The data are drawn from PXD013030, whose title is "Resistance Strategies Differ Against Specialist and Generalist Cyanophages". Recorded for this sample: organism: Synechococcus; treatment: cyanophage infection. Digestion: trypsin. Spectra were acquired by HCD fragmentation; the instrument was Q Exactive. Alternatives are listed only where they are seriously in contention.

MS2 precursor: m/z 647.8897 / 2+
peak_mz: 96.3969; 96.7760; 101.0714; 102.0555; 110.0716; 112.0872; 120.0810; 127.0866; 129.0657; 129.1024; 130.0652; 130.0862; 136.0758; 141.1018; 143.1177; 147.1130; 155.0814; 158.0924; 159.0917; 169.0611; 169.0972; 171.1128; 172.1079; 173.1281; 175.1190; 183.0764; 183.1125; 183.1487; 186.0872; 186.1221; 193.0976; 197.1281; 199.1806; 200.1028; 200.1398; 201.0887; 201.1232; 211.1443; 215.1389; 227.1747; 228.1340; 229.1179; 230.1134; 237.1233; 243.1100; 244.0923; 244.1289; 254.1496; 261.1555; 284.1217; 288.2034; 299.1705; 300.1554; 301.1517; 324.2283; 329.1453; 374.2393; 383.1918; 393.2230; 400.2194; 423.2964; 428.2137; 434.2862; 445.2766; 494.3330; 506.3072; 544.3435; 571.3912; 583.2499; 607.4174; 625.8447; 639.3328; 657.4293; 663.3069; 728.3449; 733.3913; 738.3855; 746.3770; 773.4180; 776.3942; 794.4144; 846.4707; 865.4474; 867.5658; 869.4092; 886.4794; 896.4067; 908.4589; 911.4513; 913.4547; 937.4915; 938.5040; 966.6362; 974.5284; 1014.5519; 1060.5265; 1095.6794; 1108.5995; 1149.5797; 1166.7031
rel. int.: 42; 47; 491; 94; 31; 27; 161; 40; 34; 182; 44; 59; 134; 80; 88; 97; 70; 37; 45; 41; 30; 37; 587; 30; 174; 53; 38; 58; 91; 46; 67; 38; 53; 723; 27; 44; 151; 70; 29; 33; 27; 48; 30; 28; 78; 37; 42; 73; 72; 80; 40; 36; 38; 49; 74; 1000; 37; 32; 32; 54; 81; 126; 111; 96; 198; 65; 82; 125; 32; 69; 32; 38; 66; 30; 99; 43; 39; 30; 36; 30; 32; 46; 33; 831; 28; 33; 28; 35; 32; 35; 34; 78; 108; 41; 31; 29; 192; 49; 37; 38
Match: [Carbamidomethyl]-AAEVPIIVAINK
Conf.: low, 45%
Also possible: [Carbamidomethyl]-AAEVPLIVAINK - low, 45%
These differ only by I and L, which have the same mass.
Neutral mass: 1293.765 Da
Matched peaks (first sequence):
a1	101.0714
Imm-E	102.0555
b1	129.0657
y1-H2O	129.1024
y1-NH3	130.0862
int(VA-CO)	143.1177
y1	147.1130
int(VA)	171.1128
a2	172.1079
int(AE-H2O)	183.0764
int(PI-CO)	183.1487
int(VP)	197.1281
int(II-CO)	199.1806
b2	200.1028
int(IN-CO)	200.1398
int(AE)	201.0887
int(EV-CO)	201.1232
int(PI)	211.1443
int(II)	227.1747
int(IN)	228.1340
int(EV)	229.1179
y2-NH3	244.1289
y2	261.1555
int(AIN)	299.1705
int(AEV)	300.1554
a3	301.1517
int(PII)	324.2283
b3	329.1453
y3	374.2393
a4	400.2194
int(VPII)	423.2964
b4	428.2137
y8²⁺	434.2862
y4	445.2766
int(PIIVA)	494.3330
y5	544.3435
int(PIIVAI)	607.4174
y6	657.4293
y8	867.5658
y9	966.6362
y10	1095.6794
y11	1166.7031